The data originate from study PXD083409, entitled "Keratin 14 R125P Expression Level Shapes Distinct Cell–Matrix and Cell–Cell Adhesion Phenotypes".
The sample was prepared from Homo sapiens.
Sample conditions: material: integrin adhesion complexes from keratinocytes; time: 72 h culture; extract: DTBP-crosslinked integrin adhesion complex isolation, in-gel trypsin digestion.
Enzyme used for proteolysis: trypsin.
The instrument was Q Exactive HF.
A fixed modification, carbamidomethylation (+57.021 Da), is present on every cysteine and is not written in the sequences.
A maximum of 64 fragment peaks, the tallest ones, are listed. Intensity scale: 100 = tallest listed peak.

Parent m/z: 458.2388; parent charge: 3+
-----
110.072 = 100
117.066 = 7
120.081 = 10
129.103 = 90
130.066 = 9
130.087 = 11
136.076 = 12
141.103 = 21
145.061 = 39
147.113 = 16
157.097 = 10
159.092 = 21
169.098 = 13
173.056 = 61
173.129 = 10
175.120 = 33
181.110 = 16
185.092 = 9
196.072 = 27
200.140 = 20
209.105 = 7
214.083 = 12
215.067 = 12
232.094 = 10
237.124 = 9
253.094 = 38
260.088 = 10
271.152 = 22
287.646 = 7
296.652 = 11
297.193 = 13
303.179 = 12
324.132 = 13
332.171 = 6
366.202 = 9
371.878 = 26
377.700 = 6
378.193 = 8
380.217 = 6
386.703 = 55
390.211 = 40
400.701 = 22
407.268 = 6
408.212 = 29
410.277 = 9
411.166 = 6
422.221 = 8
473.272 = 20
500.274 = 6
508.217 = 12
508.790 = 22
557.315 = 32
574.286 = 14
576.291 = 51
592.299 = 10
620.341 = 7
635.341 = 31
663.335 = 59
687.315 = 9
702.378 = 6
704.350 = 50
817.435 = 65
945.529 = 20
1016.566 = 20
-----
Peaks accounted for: a2 = 145.061, imm. W = 159.092, b2 = 173.056, y1 = 175.120, a3 = 232.094, b3 = 260.088, internal-PAK = 297.193, y2 = 303.179, y9(3+) = 371.878, y3 = 390.211, internal-PAKL = 410.277, y7(2+) = 473.272, y8-17(2+) = 500.274, y8(2+) = 508.790, y9(2+) = 557.315, y4 = 576.291, y11-18(2+) = 620.341, y5 = 704.350, y6 = 817.435, y7 = 945.529, y8 = 1016.566
Top hit: N(+0.98)GSPAKLQWSQR [0.95]
Calculated mass: 1371.6895 Da | Error: +3.7 ppm | Share of listed intensity explained: 41% | Bond coverage: 10 of 11 | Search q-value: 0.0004 | From protein: Laminin subunit gamma-2 (LAMC2, Q13753) | Residues: 224-235